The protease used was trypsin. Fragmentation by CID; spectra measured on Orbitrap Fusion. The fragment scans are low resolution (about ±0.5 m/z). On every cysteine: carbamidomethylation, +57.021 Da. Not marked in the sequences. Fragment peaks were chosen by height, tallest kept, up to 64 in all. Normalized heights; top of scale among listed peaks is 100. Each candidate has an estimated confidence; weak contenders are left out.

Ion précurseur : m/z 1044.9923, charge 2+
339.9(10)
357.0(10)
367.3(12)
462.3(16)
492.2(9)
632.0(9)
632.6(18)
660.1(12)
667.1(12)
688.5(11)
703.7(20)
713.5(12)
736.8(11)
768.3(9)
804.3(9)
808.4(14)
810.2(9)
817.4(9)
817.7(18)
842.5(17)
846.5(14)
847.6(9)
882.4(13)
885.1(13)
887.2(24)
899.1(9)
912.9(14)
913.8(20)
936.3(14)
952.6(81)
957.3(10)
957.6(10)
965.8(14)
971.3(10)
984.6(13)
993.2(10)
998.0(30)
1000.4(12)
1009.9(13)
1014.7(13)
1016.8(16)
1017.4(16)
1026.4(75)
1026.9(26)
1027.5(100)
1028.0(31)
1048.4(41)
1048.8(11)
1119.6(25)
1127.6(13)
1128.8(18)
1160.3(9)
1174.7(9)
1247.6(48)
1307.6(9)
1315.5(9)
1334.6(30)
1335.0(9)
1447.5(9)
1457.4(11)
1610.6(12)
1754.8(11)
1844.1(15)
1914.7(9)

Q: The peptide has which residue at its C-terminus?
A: Arginine, symbol R.

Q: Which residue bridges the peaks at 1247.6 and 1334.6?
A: The gap equals 87.0 and corresponds to serine (S), which has a residue mass of 87.0.

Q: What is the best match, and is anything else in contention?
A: NAPSASNLSGAASGSNAGLSEAR
Confidence: 99%

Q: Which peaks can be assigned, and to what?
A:
| m/z | ion |
|---|---|
| 462.3 | y4 |
| 632.6 | y6 |
| 817.4 | y8 |
| 842.5 | b9 |
| 882.4 | b10-NH3 |
| 952.6 | y21^2+ or b11-H2O |
| 1048.4 | y11 |
| 1119.6 | y12 |
| 1128.8 | b13 |
| 1247.6 | y14 |
| 1334.6 | y15 |
| 1844.1 | b21 |

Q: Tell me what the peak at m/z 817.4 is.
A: The signal at m/z 817.4 is annotated y8: the last 8 residues (NAGLSEAR), charge 1+.

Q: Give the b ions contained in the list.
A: b9, b13 and b21.